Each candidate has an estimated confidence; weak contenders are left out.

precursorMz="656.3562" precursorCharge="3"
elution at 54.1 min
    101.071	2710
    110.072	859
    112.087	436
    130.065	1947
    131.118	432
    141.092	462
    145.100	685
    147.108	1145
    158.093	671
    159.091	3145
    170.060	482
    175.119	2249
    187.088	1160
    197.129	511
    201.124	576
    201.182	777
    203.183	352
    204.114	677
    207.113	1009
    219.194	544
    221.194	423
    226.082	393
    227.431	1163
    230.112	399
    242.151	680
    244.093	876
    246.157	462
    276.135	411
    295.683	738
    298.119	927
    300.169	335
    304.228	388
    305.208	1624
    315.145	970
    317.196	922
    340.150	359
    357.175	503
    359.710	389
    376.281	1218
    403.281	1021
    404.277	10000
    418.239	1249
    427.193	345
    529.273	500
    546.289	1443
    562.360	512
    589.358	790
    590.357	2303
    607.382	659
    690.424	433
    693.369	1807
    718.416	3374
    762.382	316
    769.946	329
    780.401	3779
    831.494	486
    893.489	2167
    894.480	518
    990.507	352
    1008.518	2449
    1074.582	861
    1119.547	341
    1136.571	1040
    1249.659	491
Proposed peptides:
  (itraq8)-VWQLQDLSFQTAAR: almost certain
Modifications: an iTRAQ 8-plex tag on the N-terminus
Molecular formula: C82[13C]7H139N24[15N]O25
Precursor error: -5.7 ppm
Explained intensity: 71%
Bond coverage: 13 of 13
Interpreted peaks:
immonium Q: 101.071
immonium R-NH3: 112.087
y1-NH3: 158.093
immonium W: 159.091
y1: 175.119
LS internal: 201.124
QT internal: 230.112
QL internal: 242.151
QD internal: 244.093
y2: 246.157
FQ internal: 276.135
y3-NH3: 300.169
WQ internal: 315.145
y3: 317.196
LQD internal: 357.175
a1: 376.281
b1: 404.277
y4: 418.239
y5-NH3: 529.273
y5: 546.289
a2: 562.360
b2: 590.357
a3: 690.424
y6: 693.369
b3: 718.416
y7-H2O: 762.382
y7: 780.401
b4: 831.494
y8: 893.489
y9-H2O: 990.507
y9: 1008.518
b6: 1074.582
y10-NH3: 1119.547
y10: 1136.571
y11: 1249.659

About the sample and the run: The material is from Capra hircus. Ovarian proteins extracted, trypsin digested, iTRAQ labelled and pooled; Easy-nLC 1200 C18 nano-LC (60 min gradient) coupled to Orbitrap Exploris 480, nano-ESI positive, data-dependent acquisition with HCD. Proteins were proteolysed with trypsin.